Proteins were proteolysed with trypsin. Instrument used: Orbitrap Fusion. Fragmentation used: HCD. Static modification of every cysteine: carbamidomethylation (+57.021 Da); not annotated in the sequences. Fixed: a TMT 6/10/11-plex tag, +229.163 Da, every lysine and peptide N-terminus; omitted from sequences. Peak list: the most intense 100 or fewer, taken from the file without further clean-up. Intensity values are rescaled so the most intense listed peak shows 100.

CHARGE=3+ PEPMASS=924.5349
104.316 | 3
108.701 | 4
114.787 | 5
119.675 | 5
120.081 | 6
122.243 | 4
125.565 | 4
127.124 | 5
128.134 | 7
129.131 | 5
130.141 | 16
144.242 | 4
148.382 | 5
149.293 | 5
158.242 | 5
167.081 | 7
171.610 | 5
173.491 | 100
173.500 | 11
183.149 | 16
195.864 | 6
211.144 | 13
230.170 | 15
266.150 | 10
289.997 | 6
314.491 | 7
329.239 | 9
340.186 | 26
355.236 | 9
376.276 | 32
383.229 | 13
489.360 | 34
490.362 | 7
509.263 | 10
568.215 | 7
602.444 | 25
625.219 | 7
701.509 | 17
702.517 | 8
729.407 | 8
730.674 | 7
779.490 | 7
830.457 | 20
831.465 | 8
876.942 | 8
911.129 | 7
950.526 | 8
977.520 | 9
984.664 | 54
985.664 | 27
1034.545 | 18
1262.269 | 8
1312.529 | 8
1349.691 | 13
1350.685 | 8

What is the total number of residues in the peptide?
22 residues long.

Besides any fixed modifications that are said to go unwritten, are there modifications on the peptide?
Nope.

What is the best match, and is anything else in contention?
1) VSAQNTFGISDPLEVPSVVIIK, probability 99%

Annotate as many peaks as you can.
984.664 y7
489.360 y2
376.276 y1
985.664 y7 M+1
340.186 internal PLE
602.444 y3
830.457 b6
1034.545 b8
701.509 y4
183.149 internal PL-CO
130.141 reporter
230.170 tag ion
383.229 internal VPSV
1349.691 b11
211.144 internal PL
977.520 b7
329.239 b1
1350.685 b11 M+1
729.407 b5
702.517 y4 M+1
831.465 b6 M+1
128.134 reporter
490.362 y2 M+1
120.081 Imm-F
129.131 reporter
127.124 reporter

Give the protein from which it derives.
Titin (A0A480SN35), residues 25573 to 25594; the same sequence is also encoded elsewhere (other genes: 18).

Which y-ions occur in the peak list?
y1, y2, y3, y4 and y7.

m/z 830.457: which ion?
Peak at m/z 830.457, assigned b6: the first 6 residues (VSAQNT), charge 1+.